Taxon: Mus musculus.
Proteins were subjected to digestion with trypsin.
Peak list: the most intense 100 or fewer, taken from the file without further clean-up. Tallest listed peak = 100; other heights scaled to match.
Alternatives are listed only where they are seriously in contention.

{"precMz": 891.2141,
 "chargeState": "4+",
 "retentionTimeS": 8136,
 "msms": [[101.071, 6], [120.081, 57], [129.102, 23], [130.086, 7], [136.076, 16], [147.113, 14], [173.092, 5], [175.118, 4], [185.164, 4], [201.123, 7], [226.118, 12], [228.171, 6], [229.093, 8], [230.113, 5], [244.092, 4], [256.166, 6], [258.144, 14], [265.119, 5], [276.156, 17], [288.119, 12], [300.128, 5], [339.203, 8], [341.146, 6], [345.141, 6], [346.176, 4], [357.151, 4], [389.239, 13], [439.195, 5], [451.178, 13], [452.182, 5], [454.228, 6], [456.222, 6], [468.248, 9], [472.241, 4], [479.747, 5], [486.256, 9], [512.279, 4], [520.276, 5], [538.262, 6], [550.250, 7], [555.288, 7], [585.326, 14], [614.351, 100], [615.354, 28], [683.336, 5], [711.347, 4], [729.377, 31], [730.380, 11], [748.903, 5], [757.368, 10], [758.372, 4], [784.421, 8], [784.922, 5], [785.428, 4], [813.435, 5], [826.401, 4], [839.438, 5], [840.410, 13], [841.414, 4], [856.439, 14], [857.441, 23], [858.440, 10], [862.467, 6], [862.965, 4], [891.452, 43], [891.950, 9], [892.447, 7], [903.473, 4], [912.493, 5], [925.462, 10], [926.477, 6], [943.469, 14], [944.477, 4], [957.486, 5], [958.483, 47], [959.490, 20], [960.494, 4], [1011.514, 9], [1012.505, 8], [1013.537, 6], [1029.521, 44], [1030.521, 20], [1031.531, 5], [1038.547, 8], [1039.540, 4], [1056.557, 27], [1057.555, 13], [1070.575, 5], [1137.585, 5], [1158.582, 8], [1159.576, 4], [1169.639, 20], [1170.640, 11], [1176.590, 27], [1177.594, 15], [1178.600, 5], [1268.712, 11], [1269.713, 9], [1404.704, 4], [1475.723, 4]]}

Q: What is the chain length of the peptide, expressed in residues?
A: 33 residues long.

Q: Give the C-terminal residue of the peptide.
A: Residue: lysine (K).

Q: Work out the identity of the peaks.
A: 147.113 y1 +K | 276.156 y2 +E | 389.239 y3 +I | 614.351 y5 +PQ | 729.377 y6 +D | 857.441 y7 +Q | 958.483 y8 +T | 479.747 y8++ | 1029.521 y9 +A | 1176.590 y10 +F | 1404.704 y12 +DL | 228.171 b2 +VK | 486.256 b4 +EE | 585.326 b5 +V | 757.368 b7 +GD | 856.439 b8 +V | 943.469 b9 +S | 472.241 b9++ | 1056.557 b10 +I | 1169.639 b11 +L | 1268.712 b12 +V | 748.903 b14++ +NN | 784.421 b15++ +A | 862.467 b17++ +GV | 129.102 y1-H2O | 130.086 y1-NH3 | 258.144 y2-H2O | 840.410 y7-NH3 | 1011.514 y9-H2O | 1012.505 y9-NH3 | 1158.582 y10-H2O | 339.203 b3-H2O | 468.248 b4-H2O | 925.462 b9-H2O | 1038.547 b10-H2O | 520.276 b10-NH3++ | 1070.575 b21-H2O++ | 173.092 internal TA | 201.123 internal SI | 226.118 internal PQ | 229.093 internal NN | 230.113 internal TQ | 244.092 internal QD | 256.166 internal GVV | 265.119 internal YT | 288.119 internal TAD | 341.146 internal QDP | 345.141 internal TQD | 357.151 internal NNAG | 454.228 internal DPQI | 101.071 Q immonium | 120.081 F immonium | 136.076 Y immonium | 615.354 y5 M+1 | 730.380 y6 M+1 | 758.372 b7 M+1 | 784.922 b15++ M+1 | 785.428 b15++ M+2 | 841.414 y7-NH3 M+1 | 858.440 y7 M+1 | 862.965 b17++ M+1 | 944.477 b9 M+1 | 959.490 y8 M+1 | 960.494 y8 M+2 | 1030.521 y9 M+1 | 1031.531 y9 M+2 | 1057.555 b10 M+1 | 1159.576 y10-H2O M+1 | 1170.640 b11 M+1 | 1177.594 y10 M+1 | 1178.600 y10 M+2 | 1269.713 b12 M+1

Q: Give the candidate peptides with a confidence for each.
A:
1. VKEEVGDVSILVNNAGVVYTADLFATQDPQIEK | high, 99%

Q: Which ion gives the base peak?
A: The ion y5 gives the peak at m/z 614.351; it corresponds to the last 5 residues (PQIEK), charge 1+.